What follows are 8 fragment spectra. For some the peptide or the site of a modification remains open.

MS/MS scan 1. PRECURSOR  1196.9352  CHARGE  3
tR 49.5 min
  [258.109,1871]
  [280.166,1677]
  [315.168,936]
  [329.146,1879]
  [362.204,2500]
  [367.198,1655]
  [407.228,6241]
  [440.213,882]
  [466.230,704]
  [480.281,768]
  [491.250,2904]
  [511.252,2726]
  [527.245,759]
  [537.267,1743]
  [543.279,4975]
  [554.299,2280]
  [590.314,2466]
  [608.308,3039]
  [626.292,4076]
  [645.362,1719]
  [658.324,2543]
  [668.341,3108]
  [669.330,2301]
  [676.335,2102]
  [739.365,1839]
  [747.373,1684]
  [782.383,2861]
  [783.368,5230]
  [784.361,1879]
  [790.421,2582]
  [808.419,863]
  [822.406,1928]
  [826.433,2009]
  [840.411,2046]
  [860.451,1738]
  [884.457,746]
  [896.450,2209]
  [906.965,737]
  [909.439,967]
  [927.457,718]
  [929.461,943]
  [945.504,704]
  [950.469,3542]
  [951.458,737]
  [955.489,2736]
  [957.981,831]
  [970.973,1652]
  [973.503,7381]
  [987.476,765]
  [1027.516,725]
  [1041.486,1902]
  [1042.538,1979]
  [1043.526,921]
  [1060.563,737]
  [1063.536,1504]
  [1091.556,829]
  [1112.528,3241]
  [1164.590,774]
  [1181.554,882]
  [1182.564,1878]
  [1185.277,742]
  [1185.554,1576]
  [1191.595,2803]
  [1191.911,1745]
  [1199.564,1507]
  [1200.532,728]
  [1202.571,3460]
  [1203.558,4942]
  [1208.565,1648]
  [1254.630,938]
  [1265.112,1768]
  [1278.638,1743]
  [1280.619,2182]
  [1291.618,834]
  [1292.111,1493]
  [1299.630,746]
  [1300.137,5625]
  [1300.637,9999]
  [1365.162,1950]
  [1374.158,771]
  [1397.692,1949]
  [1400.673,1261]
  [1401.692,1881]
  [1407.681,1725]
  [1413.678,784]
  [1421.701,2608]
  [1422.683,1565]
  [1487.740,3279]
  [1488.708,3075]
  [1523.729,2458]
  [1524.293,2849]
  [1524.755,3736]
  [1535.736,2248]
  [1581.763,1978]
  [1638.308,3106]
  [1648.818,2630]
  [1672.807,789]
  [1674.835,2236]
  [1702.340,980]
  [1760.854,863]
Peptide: K[Carbamidomethyl]ELDGFLSILC[Carbamidomethyl]NNLHELQENTIC[Carbamidomethyl]SLVESQK, 40% / [Carbamidomethyl]-KELDGFLSILC[Carbamidomethyl]NNLHELQENTIC[Carbamidomethyl]SLVESQK, 30% / KE[Carbamidomethyl]LDGFLSILC[Carbamidomethyl]NNLHELQENTIC[Carbamidomethyl]SLVESQK, 15%
Same sequence; the site is what is uncertain.
Ions assigned (best match):
543.279,b4
950.469,y8
491.250,y4
1648.818,y14
1421.701,y24(2+)
790.421,y7
362.204,y3
590.314,y5
1523.729,y26(2+)
1535.736,y13
1674.835,b14
1042.538,b9-H2O
1365.162,y23(2+)
1265.112,y21(2+)
1278.638,y11
860.451,b7
1407.681,y12
747.373,b6
970.973,b16(2+)
1208.565,y20(2+)
1199.564,y20-H2O(2+)
1063.536,y9
1702.340,y29(2+)
929.461,b8-H2O
1254.630,b21-H2O(2+)
315.168,b2
1043.526,b9-NH3
1760.854,y15-NH3
957.981,y16(2+)
1091.556,b18(2+)
1164.590,y10
1060.563,b9
1027.516,b17(2+)

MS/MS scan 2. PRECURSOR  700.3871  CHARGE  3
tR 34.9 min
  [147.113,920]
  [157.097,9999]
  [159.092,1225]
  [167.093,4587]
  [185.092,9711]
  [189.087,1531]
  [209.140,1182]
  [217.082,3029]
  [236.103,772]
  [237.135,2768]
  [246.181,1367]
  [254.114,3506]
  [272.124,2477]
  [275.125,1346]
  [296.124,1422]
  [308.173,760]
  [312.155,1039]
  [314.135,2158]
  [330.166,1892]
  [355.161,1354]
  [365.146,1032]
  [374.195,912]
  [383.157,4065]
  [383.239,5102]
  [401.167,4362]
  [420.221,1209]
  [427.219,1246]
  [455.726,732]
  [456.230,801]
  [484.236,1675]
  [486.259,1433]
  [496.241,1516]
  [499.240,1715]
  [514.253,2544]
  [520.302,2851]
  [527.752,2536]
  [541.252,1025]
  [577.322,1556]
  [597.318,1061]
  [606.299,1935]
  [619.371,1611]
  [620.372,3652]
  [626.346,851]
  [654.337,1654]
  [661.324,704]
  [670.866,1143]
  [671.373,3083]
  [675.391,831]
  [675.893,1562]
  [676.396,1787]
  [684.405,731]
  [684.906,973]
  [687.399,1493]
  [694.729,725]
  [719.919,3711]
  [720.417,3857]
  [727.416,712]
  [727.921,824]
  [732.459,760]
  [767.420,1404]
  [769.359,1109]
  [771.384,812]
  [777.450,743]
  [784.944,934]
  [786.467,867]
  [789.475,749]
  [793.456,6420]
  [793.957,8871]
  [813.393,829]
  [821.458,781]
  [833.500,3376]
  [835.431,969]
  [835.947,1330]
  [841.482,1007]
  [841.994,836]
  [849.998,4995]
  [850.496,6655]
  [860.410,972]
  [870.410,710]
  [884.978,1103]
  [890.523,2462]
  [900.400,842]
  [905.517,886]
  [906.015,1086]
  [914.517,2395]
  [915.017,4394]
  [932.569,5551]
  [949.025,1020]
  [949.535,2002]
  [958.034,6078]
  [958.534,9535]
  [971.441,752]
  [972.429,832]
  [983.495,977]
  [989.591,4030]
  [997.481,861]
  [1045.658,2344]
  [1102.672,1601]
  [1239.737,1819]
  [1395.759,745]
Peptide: SPSELFAQHIVTIVH[Carbamidomethyl]HVK, 50% / SPSELFAQH[Carbamidomethyl]IVTIVHHVK, 20%
Same sequence; the site is what is uncertain.
Ions assigned (best match):
157.097,a2
185.092,b2
958.534,y16(2+) iso1
793.957,y13(2+) iso1
850.496,y14(2+) iso1
793.456,y13(2+)
958.034,y16(2+)
383.239,y3
849.998,y14(2+)
915.017,y15(2+) iso1
401.167,b4
383.157,b4-H2O
989.591,y8
720.417,y12(2+) iso1
719.919,y12(2+)
620.372,y10(2+)
254.114,b3-H2O
671.373,y17(3+)
217.082,internal-SE
237.135,internal-HV
514.253,b5
272.124,b3
890.523,y7
914.517,y15(2+)
314.135,internal-PSE
949.535,y16-H2O(2+) iso1
330.166,internal-SEL
1239.737,y10
676.396,y5
499.240,b9(2+)
1102.672,y9
675.893,y11-NH3(2+)
577.322,y4
189.087,internal-SE-CO
496.241,b5-H2O
486.259,a5
296.124,internal-PSE-H2O
246.181,y2
427.219,internal-PSEL
209.140,internal-HV-CO
906.015,y15-NH3(2+)
312.155,internal-SEL-H2O
949.025,y16-H2O(2+)
841.482,y14-NH3(2+)
684.906,y11(2+) iso1
860.410,b8
784.944,y13-NH3(2+)
147.113,y1
905.517,y15-H2O(2+)
997.481,b9
675.391,y11-H2O(2+)
789.475,y6
684.405,y11(2+)
661.324,b6

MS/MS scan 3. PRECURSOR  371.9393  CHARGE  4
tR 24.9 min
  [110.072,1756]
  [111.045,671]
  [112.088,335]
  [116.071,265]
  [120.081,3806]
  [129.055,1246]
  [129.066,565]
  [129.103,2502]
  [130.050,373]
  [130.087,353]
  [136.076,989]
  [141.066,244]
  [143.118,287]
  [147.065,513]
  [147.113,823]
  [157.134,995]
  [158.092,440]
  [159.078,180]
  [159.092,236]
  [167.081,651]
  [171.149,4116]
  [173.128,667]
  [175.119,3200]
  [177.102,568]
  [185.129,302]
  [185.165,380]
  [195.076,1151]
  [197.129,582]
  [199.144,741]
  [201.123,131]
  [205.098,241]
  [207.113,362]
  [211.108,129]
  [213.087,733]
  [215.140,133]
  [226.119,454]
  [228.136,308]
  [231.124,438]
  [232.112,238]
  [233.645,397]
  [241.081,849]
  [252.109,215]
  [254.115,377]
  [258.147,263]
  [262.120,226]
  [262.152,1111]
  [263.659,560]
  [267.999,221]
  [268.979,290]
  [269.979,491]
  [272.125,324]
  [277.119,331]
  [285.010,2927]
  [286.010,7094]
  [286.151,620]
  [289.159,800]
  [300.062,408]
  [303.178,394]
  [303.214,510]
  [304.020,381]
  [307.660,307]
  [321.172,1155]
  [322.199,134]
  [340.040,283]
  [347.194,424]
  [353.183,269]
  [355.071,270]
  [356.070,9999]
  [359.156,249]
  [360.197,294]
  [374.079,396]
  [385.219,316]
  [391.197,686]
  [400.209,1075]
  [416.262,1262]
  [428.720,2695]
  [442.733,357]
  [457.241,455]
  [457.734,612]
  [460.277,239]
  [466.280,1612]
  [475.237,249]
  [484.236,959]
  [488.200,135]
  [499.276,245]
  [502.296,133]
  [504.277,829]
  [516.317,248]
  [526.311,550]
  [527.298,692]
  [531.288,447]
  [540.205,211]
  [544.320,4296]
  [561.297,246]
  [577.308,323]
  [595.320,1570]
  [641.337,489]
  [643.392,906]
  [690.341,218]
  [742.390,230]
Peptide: [Formyl]-KDSELDKHLESR, 30%
Ions assigned:
175.119,y1
129.103,a1
110.072,Imm-H
321.172,y5(2+)
262.152,y2
504.277,y4
391.197,y3
641.337,y5
158.092,y1-NH3
254.115,b2-H2O
442.733,y7(2+)
112.088,Imm-R-NH3
272.125,b2
385.219,y6(2+)
359.156,b3
499.276,y8(2+)
488.200,b4

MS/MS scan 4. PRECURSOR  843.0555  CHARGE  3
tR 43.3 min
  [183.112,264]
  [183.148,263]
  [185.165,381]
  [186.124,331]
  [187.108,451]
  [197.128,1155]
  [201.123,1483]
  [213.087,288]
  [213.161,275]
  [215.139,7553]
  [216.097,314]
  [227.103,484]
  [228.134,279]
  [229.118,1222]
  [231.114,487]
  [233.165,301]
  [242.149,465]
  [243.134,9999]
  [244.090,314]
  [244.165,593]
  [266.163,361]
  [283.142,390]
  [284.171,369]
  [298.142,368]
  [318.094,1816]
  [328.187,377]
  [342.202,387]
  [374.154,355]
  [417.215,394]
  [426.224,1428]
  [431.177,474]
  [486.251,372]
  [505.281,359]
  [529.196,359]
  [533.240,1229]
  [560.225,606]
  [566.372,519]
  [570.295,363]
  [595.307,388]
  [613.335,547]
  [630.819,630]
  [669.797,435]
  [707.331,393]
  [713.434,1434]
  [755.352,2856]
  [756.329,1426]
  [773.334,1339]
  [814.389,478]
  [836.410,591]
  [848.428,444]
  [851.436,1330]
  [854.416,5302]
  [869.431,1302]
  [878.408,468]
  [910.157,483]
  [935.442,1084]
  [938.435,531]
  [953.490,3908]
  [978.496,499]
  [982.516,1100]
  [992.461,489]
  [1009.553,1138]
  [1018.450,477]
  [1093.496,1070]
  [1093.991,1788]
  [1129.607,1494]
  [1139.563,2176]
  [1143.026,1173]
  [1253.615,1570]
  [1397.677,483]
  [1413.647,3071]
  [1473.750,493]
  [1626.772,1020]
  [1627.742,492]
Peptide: LEVSDDLENVC[Carbamidomethyl]NWVVD[Dehydrated]TC[Carbamidomethyl]LHK, 80% / LEVSDDLENVC[Carbamidomethyl]NWVVDT[Dehydrated]C[Carbamidomethyl]LHK, 5%
Same sequence; the site is what is uncertain.
Ions assigned (best match):
243.134,b2
215.139,a2
854.416,y7
953.490,y8
1413.647,y11
755.352,y6
1139.563,y9
318.094,internal-SDD
1093.991,y18(2+) iso1
1253.615,y10
201.123,internal-EV-CO
229.118,internal-EV
1143.026,y19(2+)
1093.496,y18(2+)
1626.772,y13
836.410,y7-H2O
992.461,y16(2+)
431.177,internal-EVSD
878.408,y14(2+)
187.108,internal-VS
707.331,y11(2+)
342.202,b3
284.171,y2
298.142,internal-VD[Dehydrated]T
570.295,y9(2+)
266.163,y2-H2O
374.154,internal-NVC[Carbamidomethyl]

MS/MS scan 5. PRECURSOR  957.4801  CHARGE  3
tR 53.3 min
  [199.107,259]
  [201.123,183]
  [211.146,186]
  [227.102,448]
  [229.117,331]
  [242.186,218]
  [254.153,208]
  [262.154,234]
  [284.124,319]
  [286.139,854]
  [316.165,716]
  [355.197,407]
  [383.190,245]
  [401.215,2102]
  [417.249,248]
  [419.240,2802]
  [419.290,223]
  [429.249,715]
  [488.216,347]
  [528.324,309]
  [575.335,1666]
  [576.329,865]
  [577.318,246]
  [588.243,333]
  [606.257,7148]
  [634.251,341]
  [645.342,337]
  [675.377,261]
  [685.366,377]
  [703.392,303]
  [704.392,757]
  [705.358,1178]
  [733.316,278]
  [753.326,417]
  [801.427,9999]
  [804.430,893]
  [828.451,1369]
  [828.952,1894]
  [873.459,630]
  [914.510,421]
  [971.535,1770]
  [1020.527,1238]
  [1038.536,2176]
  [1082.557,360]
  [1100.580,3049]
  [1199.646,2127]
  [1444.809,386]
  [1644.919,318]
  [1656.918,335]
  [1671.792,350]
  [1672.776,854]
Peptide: VPFALFESFPED[Dehydrated]FYVEGLPEGVPFR, 80% / VPFALFESFPE[Dehydrated]DFYVEGLPEGVPFR, 10%
Same sequence; the site is what is uncertain.
Ions assigned (best match):
801.427,y7
1100.580,y10
419.240,y3
1038.536,b9
1199.646,y11
401.215,y7(2+)
971.535,y9
575.335,y5
1020.527,b9-H2O
804.430,b7
286.139,internal-VEG
316.165,internal-PFA
429.249,internal-PFAL
873.459,b8-H2O
227.102,internal-PE
914.510,y8
1082.557,y10-H2O
1671.792,b14
634.251,internal-PED[Dehydrated]FY
229.117,internal-VE
284.124,internal-PEG
528.324,b5
675.377,b6
199.107,internal-PE-CO
254.153,internal-GVP
211.146,internal-LP
201.123,internal-VE-CO

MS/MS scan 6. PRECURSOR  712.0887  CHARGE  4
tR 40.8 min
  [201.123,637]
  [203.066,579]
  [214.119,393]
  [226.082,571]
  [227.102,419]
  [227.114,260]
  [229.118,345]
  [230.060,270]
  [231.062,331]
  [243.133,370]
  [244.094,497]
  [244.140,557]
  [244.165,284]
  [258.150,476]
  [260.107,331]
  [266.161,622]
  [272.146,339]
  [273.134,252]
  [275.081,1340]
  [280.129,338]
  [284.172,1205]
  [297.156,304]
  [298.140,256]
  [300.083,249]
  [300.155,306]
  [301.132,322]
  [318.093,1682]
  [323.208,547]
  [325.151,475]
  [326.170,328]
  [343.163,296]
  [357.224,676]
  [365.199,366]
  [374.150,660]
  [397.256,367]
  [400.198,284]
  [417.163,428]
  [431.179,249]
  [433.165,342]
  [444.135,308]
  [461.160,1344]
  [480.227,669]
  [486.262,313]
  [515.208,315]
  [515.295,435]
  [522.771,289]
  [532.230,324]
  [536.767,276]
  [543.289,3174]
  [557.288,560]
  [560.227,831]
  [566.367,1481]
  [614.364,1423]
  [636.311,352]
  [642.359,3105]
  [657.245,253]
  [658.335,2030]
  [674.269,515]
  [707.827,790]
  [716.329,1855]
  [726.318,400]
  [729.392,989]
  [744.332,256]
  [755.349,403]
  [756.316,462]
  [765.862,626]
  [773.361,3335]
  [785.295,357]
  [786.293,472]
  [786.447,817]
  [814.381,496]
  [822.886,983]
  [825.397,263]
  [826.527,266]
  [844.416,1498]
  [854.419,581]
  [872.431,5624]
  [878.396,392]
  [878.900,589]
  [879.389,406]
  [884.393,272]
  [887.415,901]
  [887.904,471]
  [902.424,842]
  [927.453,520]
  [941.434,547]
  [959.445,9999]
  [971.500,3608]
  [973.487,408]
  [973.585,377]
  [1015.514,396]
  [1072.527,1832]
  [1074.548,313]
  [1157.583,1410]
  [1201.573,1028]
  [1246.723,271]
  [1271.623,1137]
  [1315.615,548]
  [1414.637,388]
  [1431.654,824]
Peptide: SRLE[Carbamidomethyl]VSDDLENVC[Carbamidomethyl]NWVVDTC[Carbamidomethyl]LHK, 85%
Precursor mass error: +3.0 ppm
Ions assigned:
959.445,b8
872.431,y7
971.500,y8
773.361,y6
543.289,b4
642.359,b5
658.335,y5
716.329,y11(2+)
1072.527,b9
318.093,internal-SDD
844.416,b7
614.364,a5
1157.583,y9
461.160,internal-C[Carbamidomethyl]NW
275.081,internal-C[Carbamidomethyl]N
284.172,y2
1271.623,y10
1201.573,b10
729.392,b6
822.886,y13(2+)
887.415,y14(2+)
560.227,internal-VC[Carbamidomethyl]NW
1431.654,y11
707.827,parent-NH3(4+)
357.224,b3
480.227,b8(2+)
374.150,internal-NVC[Carbamidomethyl]
201.123,internal-DL-CO
765.862,y12(2+)
266.161,y2-H2O
878.900,y14-NH3(2+)
854.419,y7-H2O
203.066,internal-SD
226.082,internal-EN-H2O
557.288,y4
244.140,b2
1315.615,b11
941.434,b8-H2O
244.094,internal-EN
814.381,y13-NH3(2+)
325.151,internal-ENV-H2O
515.295,a4
417.163,internal-VSDD
755.349,y6-H2O
214.119,internal-NV
878.396,y14-H2O(2+)
1414.637,y11-NH3
243.133,internal-LE
397.256,y3
365.199,b6(2+)
636.311,y10(2+)
229.118,internal-DL
272.146,b4(2+)
231.062,internal-DD
260.107,internal-VC[Carbamidomethyl]
301.132,internal-NW
300.155,internal-LE[Carbamidomethyl]
343.163,internal-ENV
400.198,internal-NWV
536.767,b9(2+)
227.114,b2-NH3
273.134,internal-NW-CO
300.083,internal-SDD-H2O
431.179,internal-SDDL

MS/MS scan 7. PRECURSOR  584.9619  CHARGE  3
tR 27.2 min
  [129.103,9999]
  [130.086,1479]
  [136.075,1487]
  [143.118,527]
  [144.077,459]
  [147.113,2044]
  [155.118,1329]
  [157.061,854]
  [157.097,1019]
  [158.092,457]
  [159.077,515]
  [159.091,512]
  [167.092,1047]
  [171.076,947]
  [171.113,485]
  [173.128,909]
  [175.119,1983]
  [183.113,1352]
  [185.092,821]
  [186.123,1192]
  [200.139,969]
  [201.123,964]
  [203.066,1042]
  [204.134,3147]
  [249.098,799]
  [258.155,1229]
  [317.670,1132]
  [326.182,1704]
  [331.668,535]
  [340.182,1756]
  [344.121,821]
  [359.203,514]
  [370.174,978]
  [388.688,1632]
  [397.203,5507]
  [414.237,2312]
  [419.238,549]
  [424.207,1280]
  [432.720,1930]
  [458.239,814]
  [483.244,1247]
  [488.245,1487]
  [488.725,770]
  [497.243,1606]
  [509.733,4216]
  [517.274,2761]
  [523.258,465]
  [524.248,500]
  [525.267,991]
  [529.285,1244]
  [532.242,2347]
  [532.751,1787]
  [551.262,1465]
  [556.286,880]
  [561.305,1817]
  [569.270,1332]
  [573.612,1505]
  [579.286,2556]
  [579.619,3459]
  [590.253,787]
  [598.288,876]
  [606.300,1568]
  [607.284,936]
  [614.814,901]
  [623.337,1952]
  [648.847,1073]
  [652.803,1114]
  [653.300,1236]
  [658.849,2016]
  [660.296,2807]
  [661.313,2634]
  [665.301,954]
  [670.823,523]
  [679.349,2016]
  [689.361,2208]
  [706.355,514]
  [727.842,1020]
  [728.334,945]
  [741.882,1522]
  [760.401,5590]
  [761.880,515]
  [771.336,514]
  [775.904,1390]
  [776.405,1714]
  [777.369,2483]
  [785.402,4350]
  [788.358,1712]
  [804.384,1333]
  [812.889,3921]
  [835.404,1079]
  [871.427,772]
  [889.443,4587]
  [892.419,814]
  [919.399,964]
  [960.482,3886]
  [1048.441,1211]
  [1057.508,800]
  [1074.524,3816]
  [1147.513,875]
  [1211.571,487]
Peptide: KAVDQHNAEAQD[Dehydrated]IFGK, 85%
Precursor mass error: +2.7 ppm
Ions assigned:
129.103,y1-H2O
760.401,y7
397.203,b7(2+)
889.443,y8
812.889,y15(2+)
960.482,y9
1074.524,y10
579.619,parent-NH3(3+) iso1
204.134,y2
661.313,y12-H2O(2+)
579.286,parent-NH3(3+)
777.369,y14(2+)
414.237,b4
689.361,y6
147.113,y1
679.349,b6
432.720,b8(2+)
561.305,y5
340.182,b6(2+)
388.688,b7-NH3(2+)
497.243,b9(2+)
606.300,y11(2+)
130.086,y1-NH3
183.113,b2-NH3
804.384,y15-NH3(2+)
424.207,b8-NH3(2+)
186.123,y2-H2O
727.842,y13(2+)
525.267,b5-NH3
200.139,b2
1057.508,y10-NH3
871.427,y8-H2O
488.725,b9-NH3(2+)
331.668,b6-NH3(2+)
143.118,internal-AV-CO
524.248,b10-NH3(2+)
1211.571,y11
171.113,internal-AV

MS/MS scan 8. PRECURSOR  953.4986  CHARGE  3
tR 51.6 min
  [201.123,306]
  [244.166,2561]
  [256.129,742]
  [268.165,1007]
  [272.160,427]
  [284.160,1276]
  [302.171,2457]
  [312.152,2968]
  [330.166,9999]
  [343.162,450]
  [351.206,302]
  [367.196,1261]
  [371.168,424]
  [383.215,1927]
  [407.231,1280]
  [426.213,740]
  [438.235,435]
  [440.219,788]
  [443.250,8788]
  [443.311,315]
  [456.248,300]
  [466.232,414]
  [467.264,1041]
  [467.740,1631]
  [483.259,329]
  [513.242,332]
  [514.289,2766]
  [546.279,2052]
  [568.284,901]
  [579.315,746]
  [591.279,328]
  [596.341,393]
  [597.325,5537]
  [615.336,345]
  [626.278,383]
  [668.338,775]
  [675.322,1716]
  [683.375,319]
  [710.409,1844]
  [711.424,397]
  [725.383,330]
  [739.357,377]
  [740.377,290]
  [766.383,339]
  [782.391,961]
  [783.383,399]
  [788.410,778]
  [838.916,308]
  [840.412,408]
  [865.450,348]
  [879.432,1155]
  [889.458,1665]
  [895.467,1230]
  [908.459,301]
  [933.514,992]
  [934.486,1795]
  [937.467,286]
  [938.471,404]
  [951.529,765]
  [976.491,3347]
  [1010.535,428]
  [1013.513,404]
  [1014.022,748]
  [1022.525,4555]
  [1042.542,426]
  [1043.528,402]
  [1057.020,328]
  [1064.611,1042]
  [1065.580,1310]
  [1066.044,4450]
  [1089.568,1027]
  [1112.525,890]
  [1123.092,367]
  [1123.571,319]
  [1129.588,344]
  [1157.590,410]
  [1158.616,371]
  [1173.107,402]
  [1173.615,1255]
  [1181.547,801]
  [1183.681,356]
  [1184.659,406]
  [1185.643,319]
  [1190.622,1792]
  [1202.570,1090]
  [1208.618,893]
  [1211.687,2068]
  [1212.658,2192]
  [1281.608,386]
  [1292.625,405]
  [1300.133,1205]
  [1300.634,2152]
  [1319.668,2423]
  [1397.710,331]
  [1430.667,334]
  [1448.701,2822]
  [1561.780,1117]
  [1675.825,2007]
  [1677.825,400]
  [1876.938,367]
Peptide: [Formyl]-TSIIATISPASLNLEETLSTLEYAHR, 90%
Precursor mass error: +1.1 ppm
Ions assigned:
330.166,b3
443.250,b4
597.325,b6-H2O
1022.525,y18(2+)
1066.044,y19(2+)
976.491,y8
312.152,b3-H2O
1448.701,y12
514.289,b5
302.171,a3
1319.668,y11
546.279,y4
1675.825,y14
383.215,y3
710.409,b7-H2O
1190.622,y10
675.322,y5
889.458,y7
1561.780,y13
1089.568,y9
1208.618,y22(2+)
788.410,y6
1014.022,y18-NH3(2+)
256.129,internal-SPA
343.162,internal-SPAS
272.160,internal-ASL
1013.513,y18-H2O(2+)
938.471,y16(2+)
1173.107,y21(2+)
596.341,internal-PASLNL
1183.681,b12
615.336,b6
1430.667,y12-H2O
483.259,internal-PASLN
1057.020,y19-H2O(2+)
201.123,internal-SI

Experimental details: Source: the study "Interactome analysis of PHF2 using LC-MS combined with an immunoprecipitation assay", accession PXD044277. Organism(s): Homo sapiens. The sample: strain: HepG2; material: cells; genotype: overexpression of Flag/SBP-tagged PHF2; extract: anti-Flag affinity pull-down; treatment: bait: Flag/SBP-PHF2. The protease here was trypsin. These are HCD spectra acquired on Q Exactive.